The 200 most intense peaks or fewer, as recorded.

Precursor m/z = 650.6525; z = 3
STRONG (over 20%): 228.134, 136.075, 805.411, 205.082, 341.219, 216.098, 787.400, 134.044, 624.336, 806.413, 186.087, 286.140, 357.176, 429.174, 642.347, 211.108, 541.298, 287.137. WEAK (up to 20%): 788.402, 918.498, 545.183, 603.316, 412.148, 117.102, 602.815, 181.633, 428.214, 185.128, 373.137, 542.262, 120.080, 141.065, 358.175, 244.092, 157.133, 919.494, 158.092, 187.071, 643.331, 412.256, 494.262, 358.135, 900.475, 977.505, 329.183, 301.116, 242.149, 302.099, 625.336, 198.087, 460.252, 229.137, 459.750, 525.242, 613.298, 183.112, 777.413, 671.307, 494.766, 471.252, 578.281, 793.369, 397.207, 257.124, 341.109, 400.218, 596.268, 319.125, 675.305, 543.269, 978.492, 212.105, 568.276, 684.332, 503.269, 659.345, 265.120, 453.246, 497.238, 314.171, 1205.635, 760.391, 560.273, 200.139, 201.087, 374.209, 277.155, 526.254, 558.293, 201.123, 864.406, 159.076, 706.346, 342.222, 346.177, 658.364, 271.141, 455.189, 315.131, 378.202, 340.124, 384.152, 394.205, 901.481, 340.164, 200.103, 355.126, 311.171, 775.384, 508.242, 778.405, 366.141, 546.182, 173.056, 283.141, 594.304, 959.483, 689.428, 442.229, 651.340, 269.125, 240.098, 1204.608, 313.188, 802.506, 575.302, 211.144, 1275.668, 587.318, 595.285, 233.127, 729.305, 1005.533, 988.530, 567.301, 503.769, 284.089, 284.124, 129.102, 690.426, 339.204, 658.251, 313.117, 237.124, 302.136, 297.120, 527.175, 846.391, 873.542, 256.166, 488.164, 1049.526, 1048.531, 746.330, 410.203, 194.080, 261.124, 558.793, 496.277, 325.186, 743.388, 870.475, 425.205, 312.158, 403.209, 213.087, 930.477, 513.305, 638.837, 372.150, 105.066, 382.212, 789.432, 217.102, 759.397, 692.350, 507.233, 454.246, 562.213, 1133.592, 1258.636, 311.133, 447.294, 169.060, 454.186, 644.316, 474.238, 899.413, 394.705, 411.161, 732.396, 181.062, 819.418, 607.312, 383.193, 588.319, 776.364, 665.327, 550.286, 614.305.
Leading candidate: VQLAETYLSQAALGDANAD (firm, 99%)
Explained intensity: 56%; Bonds covered: 15 of 18; Precursor neutral mass: 1948.936 Da
Peaks accounted for:
  134.044 y_1+
  136.075 immonium Y
  157.133 int. LA-CO
  158.092 int. AN-CO
  173.056 int. GD
  183.112 int. LS-H2O
  185.128 int. LA
  186.087 int. AN
  187.071 y_2-H2O+
  198.087 int. SQ-H2O
  200.103 int. QA
  200.139 a_2+
  201.087 int. AE
  201.123 int. LS
  205.082 y_2+
  211.108 b_2-NH3+
  216.098 int. SQ
  217.102 int. SQ isotope
  228.134 b_2+
  229.137 b_2+ isotope
  237.124 int. TY-CO
  242.149 int. QL
  244.092 int. GDA
  256.166 int. AAL
  257.124 int. ANA
  265.120 int. TY
  269.125 int. SQA-H2O
  271.141 int. QAA
  277.155 int. YL
  284.124 int. AET-H2O
  286.140 int. LGD
  287.137 int. SQA
  301.116 y_3-H2O+
  302.099 y_3-NH3+
  302.136 int. AET
  311.171 int. LSQ-H2O
  313.188 int. QLA
  314.171 int. LAE
  319.125 y_3+
  329.183 int. LSQ
  341.219 b_3+
  342.222 b_3+ isotope
  357.176 int. ALGD
  358.135 int. GDAN
  358.175 int. SQAA
  372.150 y_4-H2O+
  373.137 y_4-NH3+
  378.202 int. TYL
  400.218 int. LSQA
  412.256 b_4+
  442.229 int. QLAE
  488.164 y_5-NH3+
  513.305 a_5+
  541.298 b_5+
  545.183 y_6-NH3+
  546.182 y_6-NH3+ isotope
  562.213 y_6+
  624.336 b_6-H2O+
  625.336 b_6-H2O+ isotope
  642.347 b_6+
  729.305 y_8-NH3+
  746.330 y_8+
  777.413 a_7+
  787.400 b_7-H2O+
  788.402 b_7-H2O+ isotope
  805.411 b_7+
  806.413 b_7+ isotope
  900.475 b_8-H2O+
  901.481 b_8-H2O+ isotope
  918.498 b_8+
  919.494 b_8+ isotope
  1005.533 b_9+
  1133.592 b_10+
  1258.636 b_12-NH3+
  1275.668 b_12+

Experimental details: Organism(s): Arabidopsis thaliana. Digestion protease: trypsin. Instrument: Orbitrap Fusion; fragmentation: HCD.